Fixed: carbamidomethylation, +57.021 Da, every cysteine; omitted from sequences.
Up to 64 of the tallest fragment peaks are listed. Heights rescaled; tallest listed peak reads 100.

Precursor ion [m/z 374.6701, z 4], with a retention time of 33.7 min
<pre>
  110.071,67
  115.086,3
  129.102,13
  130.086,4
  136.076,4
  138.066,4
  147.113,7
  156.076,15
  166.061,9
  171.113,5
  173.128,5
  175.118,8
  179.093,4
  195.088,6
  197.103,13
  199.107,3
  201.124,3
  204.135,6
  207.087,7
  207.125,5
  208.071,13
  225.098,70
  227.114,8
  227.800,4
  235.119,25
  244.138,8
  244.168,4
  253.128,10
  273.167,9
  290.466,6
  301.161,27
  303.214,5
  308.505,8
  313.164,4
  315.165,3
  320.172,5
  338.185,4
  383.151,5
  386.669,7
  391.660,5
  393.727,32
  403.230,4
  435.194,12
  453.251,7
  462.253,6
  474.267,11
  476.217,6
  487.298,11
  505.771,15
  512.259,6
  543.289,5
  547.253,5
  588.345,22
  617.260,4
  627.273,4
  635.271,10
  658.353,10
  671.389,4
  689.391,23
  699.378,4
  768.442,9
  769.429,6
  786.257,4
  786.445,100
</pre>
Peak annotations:
- 156.076: y1
- 253.128: y2
- 635.271: y5
- 386.669: y6 2+
- 435.194: y7 2+
- 290.466: y7 3+
- 244.138: b2
- 301.161: b3
- 512.259: b6
- 138.066: y1-H2O
- 235.119: y2-H2O
- 227.114: b2-NH3
- 273.167: a3
- 383.151: int(HMN)
- 617.260: int(PHHMN)
- 110.071: imm(H)
Ranking:
- SRGPGGDPHHMNPH | almost certain, 99%
Mods: none; Chemical formula: C61H90N24O19S; Precursor error: -1.5 ppm; Share of listed intensity explained: 30%; Bonds covered: 8 of 13; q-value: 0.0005; From protein: Transcription factor 20 (Tcf20, Q9EPQ8); Position in protein: 1051-1064; Termini: one end was not made by the enzyme; Order not shown by the fragments: S1-R2, P4-G6, H10-N12

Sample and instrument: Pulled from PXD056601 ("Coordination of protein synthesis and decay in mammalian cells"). The specimen is from Mus musculus. The study asks how changes in global protein synthesis rates alter protein degradation and dilution rates in mammalian cells. It combines live-cell imaging and modelling with label-free proteomics of mouse fibroblasts (NIH/3T3) and mouse embryonic stem cells (CGR8) treated with cycloheximide or DMSO vehicle. Digestion protease: trypsin. The fragmentation method was HCD, and the measurements were made on Orbitrap Exploris 480.